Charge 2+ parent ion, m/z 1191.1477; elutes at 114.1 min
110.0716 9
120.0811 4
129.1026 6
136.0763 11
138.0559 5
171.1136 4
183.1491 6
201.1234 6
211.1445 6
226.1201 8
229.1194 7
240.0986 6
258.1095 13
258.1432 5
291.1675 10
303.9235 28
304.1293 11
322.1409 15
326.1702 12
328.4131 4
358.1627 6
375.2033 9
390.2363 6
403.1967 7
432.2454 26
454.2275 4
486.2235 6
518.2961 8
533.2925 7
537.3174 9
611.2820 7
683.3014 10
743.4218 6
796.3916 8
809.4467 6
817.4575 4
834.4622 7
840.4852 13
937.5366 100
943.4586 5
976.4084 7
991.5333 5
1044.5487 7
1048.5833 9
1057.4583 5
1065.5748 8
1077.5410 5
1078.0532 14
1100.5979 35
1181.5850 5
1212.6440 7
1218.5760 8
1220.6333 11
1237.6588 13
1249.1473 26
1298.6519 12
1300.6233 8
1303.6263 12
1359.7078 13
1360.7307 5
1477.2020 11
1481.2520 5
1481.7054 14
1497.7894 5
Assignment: LLPIDGANDLFFQPPPLTPTSK (0.90)
Mods: none
Molecular formula: C112H173N25O32
Calculated mass: 2380.2678 Da
Error: +5.5 ppm
Intensity explained: 34%
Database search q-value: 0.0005
Protein match: Protein O-GlcNAcase (Oga, Q9EQQ9)
Location: 692-713
Measured neutral mass: 2380.281 Da
Order not fixed by the main ion series: P3-L10, P16-L17, P19-K22
Matched peaks:
937.54: y9
432.25: y4
1078.05: y20(2+)
1359.71: y12
840.49: y8
326.17: int PID
1048.58: y10-NH3
1065.57: y10
533.29: y5
1212.64: y11
129.10: y1-H2O
743.42: y7
120.08: immonium F
454.23: int PIDGA

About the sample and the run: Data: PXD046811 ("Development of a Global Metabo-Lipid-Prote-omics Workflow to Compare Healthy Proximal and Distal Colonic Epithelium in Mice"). Source species: Mus musculus. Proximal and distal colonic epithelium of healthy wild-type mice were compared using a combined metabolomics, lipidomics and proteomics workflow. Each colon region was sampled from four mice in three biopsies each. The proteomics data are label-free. Experimental condition: genotype: wild type; health: healthy. enzyme=trypsin. Instrument used: Q Exactive HF-X. Fragmentation used: HCD.